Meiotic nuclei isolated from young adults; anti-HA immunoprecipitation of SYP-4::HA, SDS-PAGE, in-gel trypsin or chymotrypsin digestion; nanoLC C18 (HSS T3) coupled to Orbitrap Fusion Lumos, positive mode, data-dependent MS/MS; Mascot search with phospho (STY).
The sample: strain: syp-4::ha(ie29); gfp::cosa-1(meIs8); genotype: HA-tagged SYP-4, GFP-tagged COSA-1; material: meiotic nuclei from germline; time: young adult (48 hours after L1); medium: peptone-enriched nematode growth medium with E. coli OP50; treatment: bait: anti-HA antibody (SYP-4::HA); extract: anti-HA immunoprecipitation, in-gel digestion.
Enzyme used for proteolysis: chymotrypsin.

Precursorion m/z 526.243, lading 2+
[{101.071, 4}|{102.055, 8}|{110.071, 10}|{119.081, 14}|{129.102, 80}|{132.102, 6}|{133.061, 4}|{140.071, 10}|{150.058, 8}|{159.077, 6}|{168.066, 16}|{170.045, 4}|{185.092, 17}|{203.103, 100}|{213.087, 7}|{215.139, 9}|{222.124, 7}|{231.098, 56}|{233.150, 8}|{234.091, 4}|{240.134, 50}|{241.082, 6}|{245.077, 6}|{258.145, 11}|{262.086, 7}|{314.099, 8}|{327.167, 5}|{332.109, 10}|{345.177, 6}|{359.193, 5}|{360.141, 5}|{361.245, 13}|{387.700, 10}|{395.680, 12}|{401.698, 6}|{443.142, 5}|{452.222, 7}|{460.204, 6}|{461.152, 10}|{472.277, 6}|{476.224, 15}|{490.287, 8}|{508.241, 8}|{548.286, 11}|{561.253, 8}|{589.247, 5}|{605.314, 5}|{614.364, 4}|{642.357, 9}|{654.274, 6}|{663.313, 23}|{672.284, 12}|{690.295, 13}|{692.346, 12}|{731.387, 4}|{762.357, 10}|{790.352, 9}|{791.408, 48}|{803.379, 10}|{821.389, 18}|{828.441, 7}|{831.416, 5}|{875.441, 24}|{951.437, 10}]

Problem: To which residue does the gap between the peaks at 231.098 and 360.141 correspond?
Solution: Gap of 129.043 observed, consistent with residue mass 129.043 for glutamate (E).

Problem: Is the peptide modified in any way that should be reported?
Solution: No, nothing to report.

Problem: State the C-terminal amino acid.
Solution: L/I = leucine or isoleucine.

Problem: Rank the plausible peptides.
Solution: TEESDEKTL
Assignment confidence: 99%

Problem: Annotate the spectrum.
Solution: 102.055 = imm E, 132.102 = y1, 203.103 = a2, 213.087 = b2-18, 215.139 = y2-18, 231.098 = b2, 233.150 = y2, 314.099 = int(ESD-18), 332.109 = int(ESD), 359.193 = int(EKT), 360.141 = b3, 361.245 = y3, 460.204 = int(SDEK), 461.152 = int(EESD), 472.277 = y4-18, 490.287 = y4, 605.314 = y5, 692.346 = y6, 803.379 = y7-18, 821.389 = y7

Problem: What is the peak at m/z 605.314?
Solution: m/z 605.314 = y5; the last 5 residues (DEKTL), charge 1+.